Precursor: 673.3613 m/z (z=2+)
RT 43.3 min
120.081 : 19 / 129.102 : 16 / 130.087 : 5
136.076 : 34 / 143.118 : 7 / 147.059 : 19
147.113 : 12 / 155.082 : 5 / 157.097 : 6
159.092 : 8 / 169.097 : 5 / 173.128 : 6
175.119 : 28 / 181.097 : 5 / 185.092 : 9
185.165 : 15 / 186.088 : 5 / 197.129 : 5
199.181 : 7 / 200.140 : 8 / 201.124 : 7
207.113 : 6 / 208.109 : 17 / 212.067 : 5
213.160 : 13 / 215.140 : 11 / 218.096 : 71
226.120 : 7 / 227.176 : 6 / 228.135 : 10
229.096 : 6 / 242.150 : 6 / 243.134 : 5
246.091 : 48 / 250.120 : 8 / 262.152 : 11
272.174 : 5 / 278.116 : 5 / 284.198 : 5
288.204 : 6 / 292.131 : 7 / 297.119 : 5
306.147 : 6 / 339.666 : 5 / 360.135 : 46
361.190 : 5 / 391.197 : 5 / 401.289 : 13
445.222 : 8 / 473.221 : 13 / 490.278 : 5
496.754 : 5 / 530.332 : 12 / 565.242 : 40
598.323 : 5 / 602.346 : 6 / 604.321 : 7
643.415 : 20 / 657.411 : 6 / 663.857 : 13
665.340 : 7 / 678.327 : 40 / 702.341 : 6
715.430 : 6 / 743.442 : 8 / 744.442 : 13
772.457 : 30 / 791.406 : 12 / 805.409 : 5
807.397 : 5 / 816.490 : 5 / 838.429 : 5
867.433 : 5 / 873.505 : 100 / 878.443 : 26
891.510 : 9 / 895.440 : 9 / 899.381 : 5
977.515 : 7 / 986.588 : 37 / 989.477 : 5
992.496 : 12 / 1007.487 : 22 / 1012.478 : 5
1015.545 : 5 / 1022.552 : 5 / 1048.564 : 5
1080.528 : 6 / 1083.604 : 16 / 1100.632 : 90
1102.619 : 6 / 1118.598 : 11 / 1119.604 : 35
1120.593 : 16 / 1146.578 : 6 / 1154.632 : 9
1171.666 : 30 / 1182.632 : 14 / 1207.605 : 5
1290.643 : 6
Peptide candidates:
* [+43.0058]-MANLTELELIR (85%)
Mods: carbamylation on the N-terminus
Calculated monoisotopic mass: 1344.7071 Da
Error: +0.7 ppm
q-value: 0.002
Neutral mass: 1344.708 Da
Identified fragments:
175.119 → y1
288.204 → y2
401.289 → y3
530.332 → y4
643.415 → y5
772.457 → y6
873.505 → y7
986.588 → y8
1100.632 → y9
1171.666 → y10
246.091 → b2
360.135 → b3
473.221 → b4
1083.604 → y9-17
1154.632 → y10-17
147.059 → a1
218.096 → a2
445.222 → a4
186.088 → int. AN
197.129 → int. LT-18
199.181 → int. LI-28
200.140 → int. NL-28
215.140 → int. LT
227.176 → int. LI
228.135 → int. NL
243.134 → int. EL

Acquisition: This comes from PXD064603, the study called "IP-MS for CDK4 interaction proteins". Taxon: Homo sapiens. Flag immunoprecipitation-mass spectrometry was used to find proteins that interact with CDK4, seeking deubiquitinases that control CDK4 stability. HEK-293T cells were transfected with Flag-tagged CDK4 or an empty Flag vector and the anti-Flag pull-downs were compared. The sample: strain: HEK-293T; material: cells; genotype: Flag empty vector; treatment: anti-Flag immunoprecipitation; time: 48 h after transfection; extract: Flag M2-agarose pull-down, SDS-PAGE. Proteolysis was carried out with trypsin. Which instrument and fragmentation? Orbitrap Fusion Lumos and HCD.